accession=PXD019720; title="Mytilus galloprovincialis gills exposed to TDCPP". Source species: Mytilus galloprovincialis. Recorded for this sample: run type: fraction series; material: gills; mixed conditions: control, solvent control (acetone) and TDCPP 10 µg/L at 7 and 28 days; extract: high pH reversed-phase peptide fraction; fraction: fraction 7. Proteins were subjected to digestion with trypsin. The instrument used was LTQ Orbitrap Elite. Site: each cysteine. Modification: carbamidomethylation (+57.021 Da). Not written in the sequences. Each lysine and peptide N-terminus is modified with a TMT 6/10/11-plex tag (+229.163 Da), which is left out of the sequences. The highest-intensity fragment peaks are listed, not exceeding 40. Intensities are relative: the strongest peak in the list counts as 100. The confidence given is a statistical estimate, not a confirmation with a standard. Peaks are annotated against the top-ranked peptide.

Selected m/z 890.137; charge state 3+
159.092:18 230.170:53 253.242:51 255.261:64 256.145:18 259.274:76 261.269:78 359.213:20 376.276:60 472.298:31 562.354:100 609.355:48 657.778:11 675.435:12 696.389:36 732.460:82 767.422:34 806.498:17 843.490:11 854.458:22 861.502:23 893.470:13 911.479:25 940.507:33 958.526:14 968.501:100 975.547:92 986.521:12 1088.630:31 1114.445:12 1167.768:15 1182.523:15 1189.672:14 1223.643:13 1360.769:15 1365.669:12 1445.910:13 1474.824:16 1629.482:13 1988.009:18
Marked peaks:
y1 +K: 376.276
y2 +W: 562.354
y3 +I: 675.435
y4 +G: 732.460
y5 +E: 861.502
y6 +N: 975.547
y7 +I: 1088.630
y8 +T: 1189.672
b1 +E: 359.213
b2 +I: 472.298
b3 +H: 609.355
b4 +S: 696.389
b5 +A: 767.422
b6 +S: 854.458
b7 +G: 911.479
b8 +G: 968.501
b12: 1365.669
y5-H2O: 843.490
y6-NH3: 958.526
b7-H2O: 893.470
a8: 940.507
imm W: 159.092
tag ion: 230.170
Top candidate: EIHSASGGPWGGNTINEGIWK
Probability: 99%
Alternatives: none found
Mods: only the fixed ones
Formula: C114[13C]8H184N30[15N]2O35
Calculated mass: 2667.3811 Da
Matched intensity: 66%
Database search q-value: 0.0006
Protein match: PH domain-containing protein (MGAL_10B012484, A0A8B6GK12)
Location: 431-451
Organism: Mytilus galloprovincialis
Order taken from the database: P9-G12